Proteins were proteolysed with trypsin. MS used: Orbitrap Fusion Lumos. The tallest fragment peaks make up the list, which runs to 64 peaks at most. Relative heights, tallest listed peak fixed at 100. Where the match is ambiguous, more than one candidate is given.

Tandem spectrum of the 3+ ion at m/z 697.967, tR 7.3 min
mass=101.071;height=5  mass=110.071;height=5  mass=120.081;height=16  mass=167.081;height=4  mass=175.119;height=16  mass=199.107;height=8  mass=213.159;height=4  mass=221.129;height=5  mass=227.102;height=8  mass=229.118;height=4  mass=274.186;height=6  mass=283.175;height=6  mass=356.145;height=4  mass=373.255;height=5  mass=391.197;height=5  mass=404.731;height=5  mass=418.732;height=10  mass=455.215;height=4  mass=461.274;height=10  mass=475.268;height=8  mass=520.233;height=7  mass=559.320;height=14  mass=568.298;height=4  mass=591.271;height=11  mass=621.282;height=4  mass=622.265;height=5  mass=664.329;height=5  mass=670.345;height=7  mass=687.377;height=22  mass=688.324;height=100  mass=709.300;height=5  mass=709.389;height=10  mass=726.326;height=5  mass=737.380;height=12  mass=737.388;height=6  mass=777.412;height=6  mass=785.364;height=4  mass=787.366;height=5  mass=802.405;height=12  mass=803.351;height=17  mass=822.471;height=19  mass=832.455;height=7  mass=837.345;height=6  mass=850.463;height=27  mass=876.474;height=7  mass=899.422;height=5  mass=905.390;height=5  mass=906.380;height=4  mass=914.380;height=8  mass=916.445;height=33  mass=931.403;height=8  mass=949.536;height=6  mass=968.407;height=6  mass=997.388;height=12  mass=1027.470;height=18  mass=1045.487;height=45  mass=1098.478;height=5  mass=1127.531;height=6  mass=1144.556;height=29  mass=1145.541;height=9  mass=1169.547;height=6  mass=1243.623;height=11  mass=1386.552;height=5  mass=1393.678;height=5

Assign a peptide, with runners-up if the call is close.
  QMELHSQC(+57.02)FQDPAESER - 0.99

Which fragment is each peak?
175.12: y1 | 391.20: y3 | 520.23: y4 | 591.27: y5 | 688.32: y6 | 803.35: y7 | 931.40: y8 | 726.33: b6 | 914.38: y8-NH3 | 621.28: b5-H2O | 622.27: b5-NH3 | 709.30: b6-NH3 | 837.35: b7-NH3 | 997.39: b8-NH3 | 1386.55: b11-H2O | 101.07: a1 | 110.07: immonium H | 120.08: immonium F